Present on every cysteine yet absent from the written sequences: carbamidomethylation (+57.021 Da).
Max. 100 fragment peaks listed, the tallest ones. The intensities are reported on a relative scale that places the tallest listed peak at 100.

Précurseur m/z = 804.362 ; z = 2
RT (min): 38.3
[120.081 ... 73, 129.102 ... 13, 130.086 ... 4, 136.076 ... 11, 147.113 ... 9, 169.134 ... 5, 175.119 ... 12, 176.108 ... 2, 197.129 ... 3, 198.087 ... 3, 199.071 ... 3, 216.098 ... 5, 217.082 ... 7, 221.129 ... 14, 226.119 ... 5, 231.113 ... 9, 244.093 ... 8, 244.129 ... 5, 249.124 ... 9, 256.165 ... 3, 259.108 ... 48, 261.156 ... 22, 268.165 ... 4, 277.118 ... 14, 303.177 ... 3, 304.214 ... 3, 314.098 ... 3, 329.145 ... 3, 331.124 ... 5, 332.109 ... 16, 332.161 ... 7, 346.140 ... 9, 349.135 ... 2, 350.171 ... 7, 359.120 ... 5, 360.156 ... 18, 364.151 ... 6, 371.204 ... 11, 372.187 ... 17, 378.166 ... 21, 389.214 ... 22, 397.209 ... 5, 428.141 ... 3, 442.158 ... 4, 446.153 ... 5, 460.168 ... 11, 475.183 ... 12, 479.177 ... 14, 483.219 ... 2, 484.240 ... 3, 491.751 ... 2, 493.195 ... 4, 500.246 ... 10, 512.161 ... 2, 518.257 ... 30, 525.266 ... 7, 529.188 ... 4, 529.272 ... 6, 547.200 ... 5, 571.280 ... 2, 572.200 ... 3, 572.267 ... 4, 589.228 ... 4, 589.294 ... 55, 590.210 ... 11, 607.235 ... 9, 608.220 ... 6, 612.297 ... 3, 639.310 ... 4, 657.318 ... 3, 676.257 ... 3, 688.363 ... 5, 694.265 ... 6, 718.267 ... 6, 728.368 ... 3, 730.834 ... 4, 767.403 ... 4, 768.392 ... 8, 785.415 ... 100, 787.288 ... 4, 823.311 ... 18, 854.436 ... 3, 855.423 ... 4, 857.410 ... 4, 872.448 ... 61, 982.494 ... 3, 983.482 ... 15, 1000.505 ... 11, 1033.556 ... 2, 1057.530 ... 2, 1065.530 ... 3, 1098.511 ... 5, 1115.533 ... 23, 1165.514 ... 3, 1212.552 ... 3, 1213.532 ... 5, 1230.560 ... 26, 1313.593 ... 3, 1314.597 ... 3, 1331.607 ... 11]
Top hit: (ac)-SFTDDQSPVAEQNK
Chance of being right: 99%
Mods: acetylation on the N-terminus; Chemical formula: C67H102N18O28; Calculated monoisotopic mass: 1606.7111 Da; Cleavages seen: 12 of 13; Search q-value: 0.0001; Species: Synechocystis sp.; Order not fixed by the main ion series: S1-F2
Peak annotations:
- 120.081: F immonium
- 129.102: y1-H2O
- 130.086: y1-NH3
- 147.113: y1
- 169.134: internal PV-CO
- 197.129: internal PV
- 198.087: internal QS-H2O
- 199.071: internal TD-H2O
- 216.098: internal QS
- 217.082: internal TD
- 244.093: internal DQ
- 244.129: y2-NH3
- 249.124: a2
- 259.108: b2-H2O
- 261.156: y2
- 268.165: internal PVA
- 277.118: b2
- 314.098: internal TDD-H2O
- 329.145: internal AEQ
- 331.124: internal DQS
- 332.109: internal TDD
- 346.140: internal FTD-H2O
- 350.171: a3
- 359.120: internal DDQ
- 360.156: b3-H2O
- 364.151: internal FTD
- 371.204: y3-H2O
- 372.187: y3-NH3
- 378.166: b3
- 389.214: y3
- 397.209: internal PVAE
- 446.153: internal DDQS
- 460.168: internal TDDQ
- 475.183: b4-H2O
- 479.177: internal FTDD
- 491.751: y9-H2O^2
- 493.195: b4
- 500.246: y4-H2O
- 518.257: y4
- 525.266: internal PVAEQ
- 571.280: y5-H2O
- 572.267: y5-NH3
- 589.294: y5
- 590.210: b5-H2O
- 608.220: b5
- 639.310: internal PVAEQN
- 688.363: y6
- 718.267: b6-H2O
- 730.834: y13-H2O^2
- 767.403: y7-H2O
- 768.392: y7-NH3
- 785.415: y7
- 823.311: b7
- 854.436: y8-H2O
- 855.423: y8-NH3
- 872.448: y8
- 982.494: y9-H2O
- 983.482: y9-NH3
- 1000.505: y9
- 1098.511: y10-NH3
- 1115.533: y10
- 1212.552: y11-H2O
- 1213.532: y11-NH3
- 1230.560: y11
- 1313.593: y12-H2O
- 1314.597: y12-H2O isotope
- 1331.607: y12

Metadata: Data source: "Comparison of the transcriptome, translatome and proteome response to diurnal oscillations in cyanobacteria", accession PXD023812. Source species: Synechocystis sp. PCC 6803 substr. GT-I. Conditions of this sample: strain: PCC 6803 substrain GT-I; material: cells; medium: BG-11; setting: turbidostat photobioreactor, artificial day-night light regime, 7% CO2. The proteins underwent trypsin digestion. Precursors were fragmented using HCD; instrument: Q Exactive HF.